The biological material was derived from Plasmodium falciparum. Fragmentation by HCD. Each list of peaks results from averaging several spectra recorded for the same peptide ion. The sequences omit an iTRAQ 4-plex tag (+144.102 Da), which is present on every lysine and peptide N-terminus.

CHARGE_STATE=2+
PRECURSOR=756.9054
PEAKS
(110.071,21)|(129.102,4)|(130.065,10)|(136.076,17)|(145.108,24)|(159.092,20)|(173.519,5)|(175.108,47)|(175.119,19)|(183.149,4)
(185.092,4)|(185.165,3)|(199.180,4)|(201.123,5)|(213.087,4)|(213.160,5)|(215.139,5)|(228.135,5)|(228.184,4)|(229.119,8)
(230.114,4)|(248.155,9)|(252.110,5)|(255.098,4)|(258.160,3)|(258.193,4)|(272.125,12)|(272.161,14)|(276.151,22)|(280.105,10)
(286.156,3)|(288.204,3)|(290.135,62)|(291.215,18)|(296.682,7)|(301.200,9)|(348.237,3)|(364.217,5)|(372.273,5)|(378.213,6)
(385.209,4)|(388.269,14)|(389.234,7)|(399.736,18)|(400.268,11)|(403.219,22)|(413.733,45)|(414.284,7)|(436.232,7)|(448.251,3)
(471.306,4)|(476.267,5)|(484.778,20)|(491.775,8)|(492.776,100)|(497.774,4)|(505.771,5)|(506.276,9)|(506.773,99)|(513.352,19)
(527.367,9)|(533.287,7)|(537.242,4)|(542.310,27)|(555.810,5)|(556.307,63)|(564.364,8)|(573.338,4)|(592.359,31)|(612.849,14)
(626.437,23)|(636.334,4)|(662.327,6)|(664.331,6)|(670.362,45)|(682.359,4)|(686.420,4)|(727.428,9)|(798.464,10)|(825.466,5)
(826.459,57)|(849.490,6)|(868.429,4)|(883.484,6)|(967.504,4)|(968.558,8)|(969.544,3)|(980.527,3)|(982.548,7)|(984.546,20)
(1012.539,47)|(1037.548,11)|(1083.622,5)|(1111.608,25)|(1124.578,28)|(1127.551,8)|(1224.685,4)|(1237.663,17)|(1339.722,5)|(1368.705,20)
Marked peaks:
- y5-NH3, 556.307
- y10, 1124.578
- tag ion, 145.108
- b1, 276.151
- y1, 175.119
- Y immonium, 136.076
- y11, 1237.663
- y9, 1037.548
- a1, 248.155
- b4, 533.287
- b2, 389.234
- y7, 849.490
- b5, 664.331
- b3, 476.267
- y6, 686.420
- a5, 636.334
- y5, 573.338
- y8, 980.527
First choice: MISGMYLGEIVR
Confidence: secure
Modifications: only the fixed ones | Elemental formula: C64[13C]3H113N16[15N]O18S2 | Matched intensity: 18% | Backbone bonds with an ion: 8 of 11 | Order not shown by the fragments: G8-V11